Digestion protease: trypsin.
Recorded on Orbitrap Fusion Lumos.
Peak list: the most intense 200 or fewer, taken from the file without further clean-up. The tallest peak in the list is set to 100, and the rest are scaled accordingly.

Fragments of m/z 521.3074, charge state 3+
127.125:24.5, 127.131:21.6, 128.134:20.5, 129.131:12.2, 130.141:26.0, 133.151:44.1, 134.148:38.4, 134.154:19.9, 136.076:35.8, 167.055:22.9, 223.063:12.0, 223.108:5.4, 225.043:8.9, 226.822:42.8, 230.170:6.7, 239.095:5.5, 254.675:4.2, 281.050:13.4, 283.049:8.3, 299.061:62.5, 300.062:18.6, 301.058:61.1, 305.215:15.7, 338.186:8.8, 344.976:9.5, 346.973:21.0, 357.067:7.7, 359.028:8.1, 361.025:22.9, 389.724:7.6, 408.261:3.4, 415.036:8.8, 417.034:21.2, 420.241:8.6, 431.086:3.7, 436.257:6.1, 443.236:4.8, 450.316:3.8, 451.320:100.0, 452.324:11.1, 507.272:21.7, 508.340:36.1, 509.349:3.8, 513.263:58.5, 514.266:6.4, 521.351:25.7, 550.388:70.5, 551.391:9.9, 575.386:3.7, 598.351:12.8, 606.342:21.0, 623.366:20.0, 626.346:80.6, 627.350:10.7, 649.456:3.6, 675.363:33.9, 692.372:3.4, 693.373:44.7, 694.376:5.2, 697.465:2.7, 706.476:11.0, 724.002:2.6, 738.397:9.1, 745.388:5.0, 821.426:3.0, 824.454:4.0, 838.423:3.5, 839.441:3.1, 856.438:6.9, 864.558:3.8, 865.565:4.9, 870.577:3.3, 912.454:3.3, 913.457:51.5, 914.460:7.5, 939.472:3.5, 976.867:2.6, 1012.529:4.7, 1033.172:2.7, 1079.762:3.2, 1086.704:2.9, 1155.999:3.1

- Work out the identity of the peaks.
  451.32 y1; 550.39 y2; 649.46 y3; 706.48 y4; 420.24 b1; 507.27 b2; 606.34 b3; 693.37 b4; 856.44 b5; 913.46 b6; 1012.53 b7; 675.36 b4-18; 838.42 b5-18; 136.08 imm Y; 305.22 whole tag; 127.13 tag reporter; 127.13 tag reporter; 128.13 tag reporter; 129.13 tag reporter; 130.14 tag reporter; 133.15 tag reporter; 134.15 tag reporter; 134.15 tag reporter; 452.32 y1+i; 551.39 y2+i; 694.38 b4+i; 914.46 b6+i

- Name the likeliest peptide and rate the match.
  (tmtpro)-DSVSYGVVK(tmtpro)
Est. probability: 0.99

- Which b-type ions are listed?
  b1, b2, b3, b4, b5, b6 and b7.

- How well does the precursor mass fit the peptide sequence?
  Referenced to the computed m/z of 521.3076, the error is -0.3 ppm.

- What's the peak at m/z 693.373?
  m/z 693.373, ion b4, the first 4 residues (DSVS), charge 1+.